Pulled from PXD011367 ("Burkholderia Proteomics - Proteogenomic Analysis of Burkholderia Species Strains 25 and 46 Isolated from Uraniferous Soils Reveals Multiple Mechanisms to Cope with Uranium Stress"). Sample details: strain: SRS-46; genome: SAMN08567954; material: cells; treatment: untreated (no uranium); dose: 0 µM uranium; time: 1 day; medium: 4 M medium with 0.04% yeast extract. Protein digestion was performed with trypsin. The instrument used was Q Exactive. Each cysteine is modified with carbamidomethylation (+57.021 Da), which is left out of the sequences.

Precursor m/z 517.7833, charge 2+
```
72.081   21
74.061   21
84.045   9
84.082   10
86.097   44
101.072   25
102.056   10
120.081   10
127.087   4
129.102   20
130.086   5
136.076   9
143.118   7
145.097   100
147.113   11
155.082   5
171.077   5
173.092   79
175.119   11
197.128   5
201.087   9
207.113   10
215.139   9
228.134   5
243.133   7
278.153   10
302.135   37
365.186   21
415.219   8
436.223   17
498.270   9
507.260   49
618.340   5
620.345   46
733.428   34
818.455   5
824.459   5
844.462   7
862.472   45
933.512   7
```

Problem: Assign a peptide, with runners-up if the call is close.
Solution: {"TAELIAASMK": "99%"}

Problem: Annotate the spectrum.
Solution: y1 +K at 147.113, y2 +M at 278.153, y3 +S at 365.186, y4 +A at 436.223, y5 +A at 507.260, y6 +I at 620.345, y7 +L at 733.428, y8 +E at 862.472, y9 +A at 933.512, b2 +TA at 173.092, b3 +E at 302.135, b4 +L at 415.219, y1-H2O at 129.102, y1-NH3 at 130.086, y8-H2O at 844.462, b2-H2O at 155.082, a1 at 74.061, a2 at 145.097, AE internal at 201.087, EL-CO internal at 215.139, EL internal at 243.133, immonium E-H2O at 84.045, immonium K-NH3 at 84.082, immonium L/I at 86.097, immonium E at 102.056

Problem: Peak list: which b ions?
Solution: b2, b3 and b4.